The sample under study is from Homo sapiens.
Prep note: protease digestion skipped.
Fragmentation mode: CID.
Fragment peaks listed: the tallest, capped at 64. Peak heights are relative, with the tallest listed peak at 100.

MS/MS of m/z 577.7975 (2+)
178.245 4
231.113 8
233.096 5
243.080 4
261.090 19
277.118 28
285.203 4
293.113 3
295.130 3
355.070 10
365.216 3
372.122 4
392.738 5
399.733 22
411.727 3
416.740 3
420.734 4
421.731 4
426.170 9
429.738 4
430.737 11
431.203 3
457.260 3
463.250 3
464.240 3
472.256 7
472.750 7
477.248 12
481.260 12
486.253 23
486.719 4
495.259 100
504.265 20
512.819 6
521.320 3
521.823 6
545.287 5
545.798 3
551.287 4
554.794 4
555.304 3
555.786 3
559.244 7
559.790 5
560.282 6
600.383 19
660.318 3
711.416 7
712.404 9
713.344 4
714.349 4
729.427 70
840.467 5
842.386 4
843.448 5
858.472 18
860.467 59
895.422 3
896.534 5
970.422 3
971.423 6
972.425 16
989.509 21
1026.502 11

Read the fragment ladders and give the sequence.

Precursor m/z 577.7975 at 2+ works out to 1153.580 Da neutral mass.

y series, C-terminal residue first, counted from water plus a proton (19.018):
y2 295.130: +276.112 = possibly E + F (order not shown)
y3 426.170: +131.040 = M
y ion 1026.502: +600.332 = an unassigned stretch
From the end of the y ladder to the whole peptide (MH+): 128.09 = K

With a proton (1.007) as the starting point, the b ladder from the N-terminus reads:
b2 285.203: +284.196 = possibly K + R (order not shown)
b ion 600.383: +315.180 = an unassigned stretch
b ion 729.427: +129.044 = E
b ion 860.467: +131.040 = M
b ion 989.509: +129.042 = E
What is left from the last b ion to MH+ less water: 147.07 = F

Joining the ladders at b 285.203 and y 1026.502: 156.11 = R

So far the sequence reads KR[gap 315.180]EMEF, with masses in place of the unread parts.

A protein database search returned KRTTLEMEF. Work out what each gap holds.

The gap of 315.180 is TTL, calculated 315.179.
Calculated mass 1153.580 Da; observed 1153.580 Da.

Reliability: secure, 99%
Fragment annotation: int EM-28 (233.10) | int EM-18 (243.08) | int EM (261.09) | y2-18 (277.12) | b2 (285.20) | y2 (295.13) | b6(2+) (365.22) | b7-18(2+) (421.73) | y3 (426.17) | b7(2+) (430.74) | b8-18(2+) (486.25) | b8(2+) (495.26) | b5 (600.38) | b6-18 (711.42) | b6-17 (712.40) | b6 (729.43) | b7-17 (843.45) | b7 (860.47) | b8 (989.51) | y8 (1026.50)